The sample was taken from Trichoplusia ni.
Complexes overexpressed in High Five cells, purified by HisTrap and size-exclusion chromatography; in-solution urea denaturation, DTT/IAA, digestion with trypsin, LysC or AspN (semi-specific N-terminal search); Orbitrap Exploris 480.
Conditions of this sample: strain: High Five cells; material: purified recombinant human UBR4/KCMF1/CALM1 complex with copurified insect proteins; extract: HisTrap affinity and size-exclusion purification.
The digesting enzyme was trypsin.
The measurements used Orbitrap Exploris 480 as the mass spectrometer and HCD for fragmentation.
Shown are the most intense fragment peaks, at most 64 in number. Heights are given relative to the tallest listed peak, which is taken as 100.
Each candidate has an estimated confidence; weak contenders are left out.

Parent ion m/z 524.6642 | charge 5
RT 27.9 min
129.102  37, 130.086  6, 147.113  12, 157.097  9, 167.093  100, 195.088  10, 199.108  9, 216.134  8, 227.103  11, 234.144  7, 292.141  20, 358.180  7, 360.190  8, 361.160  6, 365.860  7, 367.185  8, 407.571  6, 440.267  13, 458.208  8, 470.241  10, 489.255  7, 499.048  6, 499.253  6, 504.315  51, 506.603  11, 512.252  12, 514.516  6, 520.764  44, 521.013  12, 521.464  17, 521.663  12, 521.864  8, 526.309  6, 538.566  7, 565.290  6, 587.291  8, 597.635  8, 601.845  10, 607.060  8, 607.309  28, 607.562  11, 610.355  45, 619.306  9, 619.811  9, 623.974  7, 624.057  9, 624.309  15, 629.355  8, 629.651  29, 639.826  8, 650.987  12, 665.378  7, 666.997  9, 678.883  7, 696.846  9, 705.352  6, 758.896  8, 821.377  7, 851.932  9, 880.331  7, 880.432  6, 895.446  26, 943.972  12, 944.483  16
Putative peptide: H[+57.0215]PSKPEPSGEC[+57.0215]HPDLRLRGHQK
Confidence in the match: 25%
Lower-ranked matches: [+57.0215]-HPSKPEPSGEC[+57.0215]HPDLRLRGHQK (15%)
These differ only in where the modification sits.
Fragment assignments (top candidate): 167.093: a1; 504.315: y8²⁺; 610.355: y10²⁺; 129.102: y1-H2O; 629.651: y16³⁺; 895.446: y15²⁺; 292.141: b2; 147.113: y1; 943.972: y16²⁺; 227.103: int. PE; 195.088: int. GH; 601.845: y10-NH3²⁺; 851.932: y14²⁺; 199.108: int. PE-CO; 367.185: b6²⁺; 587.291: b5-NH3; 758.896: y12²⁺; 216.134: int. SK; 489.255: b4-H2O; 358.180: b6-H2O²⁺; 678.883: y11²⁺; 130.086: y1-NH3; 361.160: b3-H2O